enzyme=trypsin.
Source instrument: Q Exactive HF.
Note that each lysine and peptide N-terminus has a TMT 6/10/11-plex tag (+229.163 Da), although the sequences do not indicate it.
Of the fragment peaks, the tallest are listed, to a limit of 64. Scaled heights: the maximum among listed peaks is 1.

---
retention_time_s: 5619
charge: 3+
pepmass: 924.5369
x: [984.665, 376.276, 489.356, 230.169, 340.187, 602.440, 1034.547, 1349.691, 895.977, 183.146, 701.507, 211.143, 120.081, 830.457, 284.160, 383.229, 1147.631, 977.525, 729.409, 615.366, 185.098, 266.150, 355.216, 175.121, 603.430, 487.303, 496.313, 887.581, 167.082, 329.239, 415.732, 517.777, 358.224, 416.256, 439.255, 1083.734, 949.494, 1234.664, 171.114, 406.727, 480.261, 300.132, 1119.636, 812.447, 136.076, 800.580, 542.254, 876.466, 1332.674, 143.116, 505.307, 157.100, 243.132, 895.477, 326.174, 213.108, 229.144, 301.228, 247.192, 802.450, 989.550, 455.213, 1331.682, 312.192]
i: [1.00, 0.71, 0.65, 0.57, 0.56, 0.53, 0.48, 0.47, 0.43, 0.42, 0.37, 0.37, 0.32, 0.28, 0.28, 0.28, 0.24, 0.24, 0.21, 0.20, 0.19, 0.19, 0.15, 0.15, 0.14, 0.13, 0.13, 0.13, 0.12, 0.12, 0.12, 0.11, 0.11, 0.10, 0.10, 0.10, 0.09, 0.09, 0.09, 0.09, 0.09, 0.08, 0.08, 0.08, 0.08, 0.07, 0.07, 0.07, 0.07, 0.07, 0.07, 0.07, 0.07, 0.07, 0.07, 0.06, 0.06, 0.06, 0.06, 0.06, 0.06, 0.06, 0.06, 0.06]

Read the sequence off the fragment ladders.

A neutral mass of 2770.589 Da follows from the precursor at m/z 924.5369 with charge 3+.

y ions in order from the C-terminus, measured from water plus a proton (19.018):
y1 376.276: +357.258 = K(+229.16)
y2 489.356: +113.080 = L/I
y3 602.440: +113.084 = L/I
y4 701.507: +99.067 = V
y5 800.580: +99.073 = V
y7 984.665: +184.085 = perhaps P + S (order unknown)
y8 1083.734: +99.069 = V
Last y ion to whole peptide (MH+): 1687.86 = residues left unassigned

b ladder, read from the N-terminal end, beginning with a proton (1.007):
b1 329.239: +328.232 = V with the terminal +229.16
b3 487.303: +158.064 = perhaps A + S, or G + T (order unknown)
b4 615.366: +128.063 = Q
b5 729.409: +114.043 = N
b6 830.457: +101.048 = T
b7 977.525: +147.068 = F
b8 1034.547: +57.022 = G
b9 1147.631: +113.084 = L/I
b10 1234.664: +87.033 = S
b11 1349.691: +115.027 = D

Joining the ladders at b 1349.691 and y 1083.734: 339.18 = residues left unassigned

These steps get as far as V<gap 158.064>QNTFGLSD<gap 339.18>V<gap 184.085>VVLLK, leaving the gaps open. Read L as L or I.

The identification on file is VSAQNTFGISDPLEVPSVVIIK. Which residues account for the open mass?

- SA: calculated 158.069, observed 158.064
- PLE: calculated 339.179, observed 339.18
- PS: calculated 184.085, observed 184.085
The whole peptide comes to 2770.589 Da, against 2770.589 measured.

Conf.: 0.99
Matched peaks: y7 (984.665), y1 (376.276), y2 (489.356), cleaved tag (230.169), int. PLE (340.187), y3 (602.440), b8 (1034.547), b11 (1349.691), y4 (701.507), int. PL (211.143), imm(F) (120.081), b6 (830.457), int. VPS (284.160), int. VPSV (383.229), b9 (1147.631), b7 (977.525), b5 (729.409), b4 (615.366), int. VPS-H2O (266.150), b3 (487.303), int. PSVVI (496.313), b1 (329.239), int. PLEV (439.255), y8 (1083.734), b10 (1234.664), int. GI (171.114), a9 (1119.636), b6-H2O (812.447), y5 (800.580), b11-NH3 (1332.674), int. LE (243.132), int. DPLE (455.213), b11-H2O (1331.682)